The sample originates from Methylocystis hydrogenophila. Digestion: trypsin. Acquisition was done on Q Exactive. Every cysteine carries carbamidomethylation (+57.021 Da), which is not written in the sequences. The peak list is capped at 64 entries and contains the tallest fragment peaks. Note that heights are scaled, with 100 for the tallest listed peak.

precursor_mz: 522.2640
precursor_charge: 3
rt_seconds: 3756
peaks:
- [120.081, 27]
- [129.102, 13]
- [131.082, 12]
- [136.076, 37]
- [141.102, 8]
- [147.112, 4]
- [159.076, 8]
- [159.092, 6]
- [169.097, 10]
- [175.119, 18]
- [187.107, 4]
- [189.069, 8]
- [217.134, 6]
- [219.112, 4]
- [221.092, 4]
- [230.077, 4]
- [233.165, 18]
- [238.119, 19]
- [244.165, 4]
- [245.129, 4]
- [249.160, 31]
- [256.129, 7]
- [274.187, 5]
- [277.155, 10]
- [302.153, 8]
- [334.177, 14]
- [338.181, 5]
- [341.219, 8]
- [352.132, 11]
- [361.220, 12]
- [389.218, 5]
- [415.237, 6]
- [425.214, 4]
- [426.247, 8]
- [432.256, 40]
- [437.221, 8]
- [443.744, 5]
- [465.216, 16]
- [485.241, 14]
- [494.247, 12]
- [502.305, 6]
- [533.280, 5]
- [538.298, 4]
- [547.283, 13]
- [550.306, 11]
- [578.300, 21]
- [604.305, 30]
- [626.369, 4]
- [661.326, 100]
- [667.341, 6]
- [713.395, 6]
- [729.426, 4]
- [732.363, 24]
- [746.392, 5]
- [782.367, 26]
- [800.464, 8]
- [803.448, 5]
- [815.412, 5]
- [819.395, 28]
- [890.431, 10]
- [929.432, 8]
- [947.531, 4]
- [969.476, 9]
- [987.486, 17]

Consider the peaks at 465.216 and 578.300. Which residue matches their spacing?
Spacing 113.084 -> leucine or isoleucine (L/I), residue mass 113.084.

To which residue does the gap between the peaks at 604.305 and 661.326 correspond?
Gap: 57.021 | Match: glycine (G) | Residue mass: 57.021

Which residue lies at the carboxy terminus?
Arginine [R].

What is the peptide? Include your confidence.
LYGMLPASAGGDASVR 99%

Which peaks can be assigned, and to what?
131.08  int. AS-CO
136.08  imm(Y)
141.10  int. PA-CO
159.08  int. AS
169.10  int. PA
175.12  y1
187.11  int. SV
189.07  int. GM
221.09  int. YG
230.08  int. GGD
238.12  int. PAS-H2O
249.16  a2
256.13  int. PAS
274.19  y2
277.16  b2
302.15  int. GML
334.18  b3
352.13  int. YGM
361.22  y3
432.26  y4
437.22  a4
465.22  b4
485.24  y11-H2O++
494.25  y11++
547.28  y5
550.31  a5
578.30  b5
604.31  y6
661.33  y7
732.36  y8
746.39  b7
815.41  b8-H2O
819.40  y9
890.43  y10
969.48  y11-H2O
987.49  y11
Likely interfering peptide: LFDELSYR, charge 2, m/z 521.76; its peaks: y2 338.18, y3 425.21, y4 538.30, y5 667.34, y6 782.37, y7 929.43